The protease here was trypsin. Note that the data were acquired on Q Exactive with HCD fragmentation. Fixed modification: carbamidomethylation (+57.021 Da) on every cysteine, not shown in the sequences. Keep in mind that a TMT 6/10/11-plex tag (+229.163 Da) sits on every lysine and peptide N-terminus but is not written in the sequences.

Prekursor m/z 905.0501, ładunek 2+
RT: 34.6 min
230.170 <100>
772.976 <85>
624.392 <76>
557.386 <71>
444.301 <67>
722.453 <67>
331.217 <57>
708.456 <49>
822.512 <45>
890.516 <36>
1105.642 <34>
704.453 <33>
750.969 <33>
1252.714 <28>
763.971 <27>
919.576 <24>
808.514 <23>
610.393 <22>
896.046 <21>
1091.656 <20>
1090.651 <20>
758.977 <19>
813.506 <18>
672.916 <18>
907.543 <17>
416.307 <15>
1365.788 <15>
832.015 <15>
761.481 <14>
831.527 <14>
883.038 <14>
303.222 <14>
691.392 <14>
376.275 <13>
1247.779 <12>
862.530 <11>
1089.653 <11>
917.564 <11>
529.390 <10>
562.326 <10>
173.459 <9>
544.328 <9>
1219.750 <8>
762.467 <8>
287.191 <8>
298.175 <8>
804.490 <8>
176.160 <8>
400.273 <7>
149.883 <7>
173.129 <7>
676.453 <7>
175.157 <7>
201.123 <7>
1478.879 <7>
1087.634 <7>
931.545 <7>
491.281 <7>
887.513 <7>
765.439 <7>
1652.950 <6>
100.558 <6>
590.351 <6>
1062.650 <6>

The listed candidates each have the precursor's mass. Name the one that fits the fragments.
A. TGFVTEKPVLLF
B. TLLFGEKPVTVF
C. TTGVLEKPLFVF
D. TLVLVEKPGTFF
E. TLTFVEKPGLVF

TLLFGEKPVTVF, candidate B. b and y ions that find a matching peak: 3 for A, 18 for B, 4 for C, 5 for D and 6 for E.

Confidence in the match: 99%
Ions assigned: [(562.326, "y5"), (919.576, "y6"), (1105.642, "y8"), (1252.714, "y9"), (1365.788, "y10"), (1478.879, "y11"), (331.217, "b1"), (444.301, "b2"), (557.386, "b3"), (704.453, "b4"), (761.481, "b5"), (890.516, "b6"), (1247.779, "b7"), (624.392, "b7++"), (672.916, "b8++"), (722.453, "b9++"), (772.976, "b10++"), (822.512, "b11++"), (1087.634, "y8-H2O"), (544.328, "y8-H2O++"), (763.971, "b10-H2O++"), (813.506, "b11-H2O++"), (303.222, "a1"), (416.307, "a2"), (529.390, "a3"), (896.046, "precursor-H2O++"), (173.129, "internal VT-CO"), (201.123, "internal VT"), (298.175, "internal PVT"), (691.392, "internal FGEK"), (230.170, "cleaved tag")]